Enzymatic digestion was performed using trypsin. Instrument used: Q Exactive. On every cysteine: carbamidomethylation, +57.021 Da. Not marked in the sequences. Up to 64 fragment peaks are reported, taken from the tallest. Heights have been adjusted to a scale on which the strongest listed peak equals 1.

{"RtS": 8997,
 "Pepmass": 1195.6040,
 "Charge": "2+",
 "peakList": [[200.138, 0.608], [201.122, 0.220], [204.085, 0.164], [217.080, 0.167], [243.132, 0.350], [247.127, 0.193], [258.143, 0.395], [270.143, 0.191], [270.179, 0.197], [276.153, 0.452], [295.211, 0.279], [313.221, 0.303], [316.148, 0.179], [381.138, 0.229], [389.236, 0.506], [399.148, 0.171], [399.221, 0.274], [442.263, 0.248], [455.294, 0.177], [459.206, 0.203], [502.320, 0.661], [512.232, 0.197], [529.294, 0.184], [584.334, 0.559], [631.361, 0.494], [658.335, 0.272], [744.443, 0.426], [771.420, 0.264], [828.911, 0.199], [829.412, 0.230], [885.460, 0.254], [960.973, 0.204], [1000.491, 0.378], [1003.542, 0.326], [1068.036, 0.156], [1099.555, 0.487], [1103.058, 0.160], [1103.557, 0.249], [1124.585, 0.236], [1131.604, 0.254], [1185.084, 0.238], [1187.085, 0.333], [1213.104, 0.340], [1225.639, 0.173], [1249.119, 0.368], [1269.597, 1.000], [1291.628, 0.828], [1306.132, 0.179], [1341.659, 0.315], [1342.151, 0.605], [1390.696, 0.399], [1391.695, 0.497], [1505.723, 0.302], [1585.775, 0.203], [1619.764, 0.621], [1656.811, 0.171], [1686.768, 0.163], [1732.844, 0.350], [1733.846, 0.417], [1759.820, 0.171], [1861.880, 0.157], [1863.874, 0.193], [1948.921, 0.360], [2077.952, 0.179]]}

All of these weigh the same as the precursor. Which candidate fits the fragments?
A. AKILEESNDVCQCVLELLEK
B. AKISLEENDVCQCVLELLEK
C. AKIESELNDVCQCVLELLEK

Choice C (AKIESELNDVCQCVLELLEK). Matches (b and y ions) = 19 for A, 19 for B and 25 for C.

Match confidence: 99%
Ions assigned:
| m/z | ion |
|---|---|
| 200.138 | b2 |
| 217.080 | internal-ES |
| 243.132 | internal-IE |
| 258.143 | y2-H2O |
| 276.153 | y2 |
| 295.211 | b3-H2O |
| 313.221 | b3 |
| 389.236 | y3 |
| 442.263 | b4 |
| 459.206 | internal-IESE |
| 502.320 | y4 |
| 529.294 | b5 |
| 631.361 | y5 |
| 658.335 | b6 |
| 744.443 | y6 |
| 771.420 | b7 |
| 885.460 | b8 |
| 1000.491 | b9 |
| 1003.542 | y8 |
| 1099.555 | b10 |
| 1131.604 | y9 |
| 1187.085 | parent-NH3++ |
| 1291.628 | y10 |
| 1390.696 | y11 |
| 1391.695 | y11 iso1 |
| 1505.723 | y12 |
| 1619.764 | y13 |
| 1732.844 | y14 |
| 1733.846 | y14 iso1 |
| 1759.820 | b15 |
| 1861.880 | y15 |
| 1948.921 | y16 |
| 2077.952 | y17 |